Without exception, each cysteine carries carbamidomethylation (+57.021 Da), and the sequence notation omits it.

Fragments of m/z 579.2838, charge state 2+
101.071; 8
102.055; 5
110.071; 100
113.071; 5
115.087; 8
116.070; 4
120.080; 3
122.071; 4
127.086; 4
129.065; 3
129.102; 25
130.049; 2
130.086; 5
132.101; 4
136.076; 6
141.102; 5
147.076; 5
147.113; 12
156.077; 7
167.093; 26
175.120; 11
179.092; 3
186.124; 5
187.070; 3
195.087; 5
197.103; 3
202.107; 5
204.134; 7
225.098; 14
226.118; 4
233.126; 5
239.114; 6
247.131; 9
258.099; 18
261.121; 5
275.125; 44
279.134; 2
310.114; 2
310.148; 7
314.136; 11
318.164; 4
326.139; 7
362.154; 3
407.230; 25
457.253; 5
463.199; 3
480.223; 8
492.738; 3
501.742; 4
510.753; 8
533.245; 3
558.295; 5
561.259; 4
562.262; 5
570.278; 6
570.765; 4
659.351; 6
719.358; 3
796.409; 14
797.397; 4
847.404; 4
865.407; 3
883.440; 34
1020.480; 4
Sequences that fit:
* HHSHTTPQGR, confident, 99%
Calculated mass: 1156.5486 Da
Error: +3.8 ppm
Explained intensity: 50%
Bond coverage: 7 of 9
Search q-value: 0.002
Protein: Filaggrin (FLG, P20930)
Precursor neutral mass: 1156.553 Da
Cleavage: one end was not made by the enzyme
Stretches of unproven order: P7-G9
Peak annotations:
- 101.07: imm. Q
- 110.07: imm. H
- 175.12: y1
- 197.10: internal-HS-28
- 225.10: internal-HS
- 226.12: internal-PQ
- 239.11: internal-HT
- 247.13: a2
- 275.13: b2
- 362.15: b3
- 457.25: y4
- 501.74: y9-18^2
- 510.75: y9^2
- 558.30: y5
- 570.28: p-18^2
- 570.77: p-17^2
- 659.35: y6
- 796.41: y7
- 883.44: y8

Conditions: In terms of species, the sample is from Homo sapiens. Conditions of this sample: material: skin stratum corneum (tape strip); clinical group: actinic keratosis lesion. The sample was digested using trypsin. MS2 spectra: HCD, acquired on Q Exactive.